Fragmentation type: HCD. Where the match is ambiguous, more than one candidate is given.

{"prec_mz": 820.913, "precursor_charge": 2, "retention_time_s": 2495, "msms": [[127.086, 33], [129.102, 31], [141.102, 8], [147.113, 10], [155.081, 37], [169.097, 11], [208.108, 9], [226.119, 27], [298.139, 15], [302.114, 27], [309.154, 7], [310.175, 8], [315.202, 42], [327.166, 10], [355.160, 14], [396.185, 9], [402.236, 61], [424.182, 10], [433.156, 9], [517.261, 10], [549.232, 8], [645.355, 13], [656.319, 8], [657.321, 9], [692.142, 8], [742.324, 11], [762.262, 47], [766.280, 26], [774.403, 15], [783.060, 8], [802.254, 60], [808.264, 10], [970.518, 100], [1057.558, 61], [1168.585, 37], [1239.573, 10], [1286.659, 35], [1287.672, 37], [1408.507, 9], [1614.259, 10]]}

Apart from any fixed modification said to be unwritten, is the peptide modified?
Negative.

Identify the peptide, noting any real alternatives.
{"GPAETQSPVEKDSPAK": "99%"}

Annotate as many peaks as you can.
970.518 [y9], 402.236 [y4], 1057.558 [y10], 315.202 [y3], 155.081 [b2], 1287.672 [y12 isotope], 1168.585 [y11-NH3], 1286.659 [y12], 127.086 [a2], 129.102 [y1-H2O], 226.119 [b3], 774.403 [y7], 298.139 [internal PAE], 355.160 [b4], 645.355 [y6], 169.097 [internal PA], 1239.573 [b12], 327.166 [a4], 147.113 [y1], 517.261 [y5], 208.108 [b3-H2O], 656.319 [internal PVEKDS], 141.102 [internal PA-CO]

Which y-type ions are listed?
y1, y3, y4, y5, y6, y7, y9, y10 and y12.